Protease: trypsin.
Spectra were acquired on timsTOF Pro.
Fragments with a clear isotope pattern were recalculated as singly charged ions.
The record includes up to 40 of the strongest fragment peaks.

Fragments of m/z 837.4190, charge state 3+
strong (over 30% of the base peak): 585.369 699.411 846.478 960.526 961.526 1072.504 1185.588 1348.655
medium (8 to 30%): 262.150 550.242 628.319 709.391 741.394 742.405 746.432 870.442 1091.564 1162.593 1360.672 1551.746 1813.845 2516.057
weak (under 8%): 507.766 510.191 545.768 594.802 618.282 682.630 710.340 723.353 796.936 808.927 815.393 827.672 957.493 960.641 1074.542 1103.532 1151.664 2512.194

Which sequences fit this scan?
  RGWEVLESDLYAMNFNPIISR	0.99

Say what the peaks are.
ion	m/z
y(2)	262.150
y(5)	585.369
b(5)	628.319
y(6)	699.411
b(12)^2+	710.340
b(6)	741.394
y(7)	846.478
b(7)	870.442
y(8)	960.526
y(8) M+1	961.526
b(9)	1072.504
y(9)-NH3	1074.542
y(9)	1091.564
y(10)	1162.593
b(10)	1185.588
b(11)	1348.655

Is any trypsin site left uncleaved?
1, on the C-terminal side of R1.

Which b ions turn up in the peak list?
b5, b6, b7, b9, b10, b11 and b12.